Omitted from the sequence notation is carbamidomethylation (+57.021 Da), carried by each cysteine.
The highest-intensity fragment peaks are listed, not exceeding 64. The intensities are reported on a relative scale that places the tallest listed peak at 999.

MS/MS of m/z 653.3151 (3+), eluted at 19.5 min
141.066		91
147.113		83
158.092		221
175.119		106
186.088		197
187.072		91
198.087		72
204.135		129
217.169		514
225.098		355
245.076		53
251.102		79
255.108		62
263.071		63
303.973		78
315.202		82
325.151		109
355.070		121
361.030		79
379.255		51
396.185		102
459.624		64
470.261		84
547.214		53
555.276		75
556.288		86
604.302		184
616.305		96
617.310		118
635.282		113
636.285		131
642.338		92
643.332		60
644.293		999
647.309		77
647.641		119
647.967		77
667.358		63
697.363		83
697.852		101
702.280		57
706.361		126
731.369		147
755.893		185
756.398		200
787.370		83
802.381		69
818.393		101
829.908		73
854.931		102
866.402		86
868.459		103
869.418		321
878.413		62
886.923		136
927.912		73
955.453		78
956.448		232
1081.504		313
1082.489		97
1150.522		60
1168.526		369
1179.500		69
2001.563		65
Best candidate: NADM[Oxidation]VQSQEAPKQEAPAK
Confidence in the match: 0.90
Modifications: oxidation on M4
Formula: C80H132N24O31S
Monoisotopic mass: 1956.9211 Da
Precursor error: +1.2 ppm
Bonds covered: 8 of 17
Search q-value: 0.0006
Protein match: Ribosome binding protein 1 (RRBP1, F1MDC1)
Taxon: Bos taurus
Neutral mass: 1956.923 Da
Ion assignments: y(1) (147.113), a(2) (158.092), b(2) (186.088), y(3) (315.202), y(9)++ (470.261), b(5) (547.214), y(12)++ (642.338), y(6) (643.332), precursor-H2O+++ (647.309), precursor-NH3+++ (647.641), y(13)-H2O++ (697.363), y(13)-NH3++ (697.852), y(13)++ (706.361), y(14)++ (755.893), y(14)++ isotope (756.398), y(16)-CH4SO++ (854.931), y(16)-NH3++ (878.413), y(16)++ (886.923)
Apparently also in the isolation window: HSNTFDQTAER [z=2] - y(1) (175.119), b(2) (225.098), y(5) (604.302), b(6) (702.280), y(7) (866.402), y(10) (1168.526)

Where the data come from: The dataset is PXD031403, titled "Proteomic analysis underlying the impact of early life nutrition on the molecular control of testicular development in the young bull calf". Organism(s): Bos taurus. Experimental condition: material: testes parenchyma. Peptides were generated by digestion with trypsin. MS2 spectra: HCD, acquired on Q Exactive.